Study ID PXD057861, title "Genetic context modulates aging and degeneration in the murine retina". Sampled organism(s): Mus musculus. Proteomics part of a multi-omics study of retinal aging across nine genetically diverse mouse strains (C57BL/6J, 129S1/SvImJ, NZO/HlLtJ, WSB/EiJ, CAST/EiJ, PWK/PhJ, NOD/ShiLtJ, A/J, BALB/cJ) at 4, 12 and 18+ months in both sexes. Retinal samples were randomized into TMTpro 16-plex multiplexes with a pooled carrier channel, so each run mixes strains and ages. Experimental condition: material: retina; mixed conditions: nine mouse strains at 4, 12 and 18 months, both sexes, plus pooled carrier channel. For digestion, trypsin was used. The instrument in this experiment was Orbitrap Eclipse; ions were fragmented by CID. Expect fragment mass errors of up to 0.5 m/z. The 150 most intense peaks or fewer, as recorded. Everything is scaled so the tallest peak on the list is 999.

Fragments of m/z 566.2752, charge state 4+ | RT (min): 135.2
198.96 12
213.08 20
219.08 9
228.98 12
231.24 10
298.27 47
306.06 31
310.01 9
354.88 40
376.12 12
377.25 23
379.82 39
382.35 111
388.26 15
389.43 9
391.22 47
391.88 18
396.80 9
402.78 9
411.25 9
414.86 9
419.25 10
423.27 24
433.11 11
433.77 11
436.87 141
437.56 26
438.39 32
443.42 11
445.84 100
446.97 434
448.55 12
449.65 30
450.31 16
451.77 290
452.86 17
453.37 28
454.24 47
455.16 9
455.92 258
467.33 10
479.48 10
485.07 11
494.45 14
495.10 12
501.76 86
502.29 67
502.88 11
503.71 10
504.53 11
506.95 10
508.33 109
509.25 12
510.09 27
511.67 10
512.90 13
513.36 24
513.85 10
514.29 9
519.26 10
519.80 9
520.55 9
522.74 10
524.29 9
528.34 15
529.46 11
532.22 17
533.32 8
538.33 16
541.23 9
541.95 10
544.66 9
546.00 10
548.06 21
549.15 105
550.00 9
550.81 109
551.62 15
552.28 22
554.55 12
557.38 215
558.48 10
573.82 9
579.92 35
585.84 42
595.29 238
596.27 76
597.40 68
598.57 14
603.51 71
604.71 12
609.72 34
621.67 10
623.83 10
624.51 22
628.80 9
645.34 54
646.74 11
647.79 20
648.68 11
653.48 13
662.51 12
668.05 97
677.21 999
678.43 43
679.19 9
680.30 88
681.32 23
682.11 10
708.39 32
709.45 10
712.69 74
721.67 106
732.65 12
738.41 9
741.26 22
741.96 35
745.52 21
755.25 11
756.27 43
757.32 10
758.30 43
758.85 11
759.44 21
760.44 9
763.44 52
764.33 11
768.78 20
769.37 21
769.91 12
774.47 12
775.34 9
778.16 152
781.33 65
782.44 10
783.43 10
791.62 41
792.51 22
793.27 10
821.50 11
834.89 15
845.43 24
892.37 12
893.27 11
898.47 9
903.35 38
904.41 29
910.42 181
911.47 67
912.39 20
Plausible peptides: {"(+304.21)-MEDTEPFSAELLSAMMR": 0.99}
Explained intensity: 39%; Bond coverage: 8 of 16; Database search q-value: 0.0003; Stretches of unproven order: M1-D3, P6-E10, A14-M15, M16-R17
Peak annotations: 677.21: y12²⁺, 455.92: b5²⁺, 595.29: y5, 910.42: b5, 778.16: b11²⁺, 508.33: y4, 721.67: b10²⁺, 668.05: y12-H2O²⁺, 680.30: b3, 596.27: y5+i, 911.47: b5+i, 781.33: b4, 708.39: y6, 306.06: y2, 681.32: b3+i, 509.25: y4+i, 782.44: b4+i, 709.45: y6+i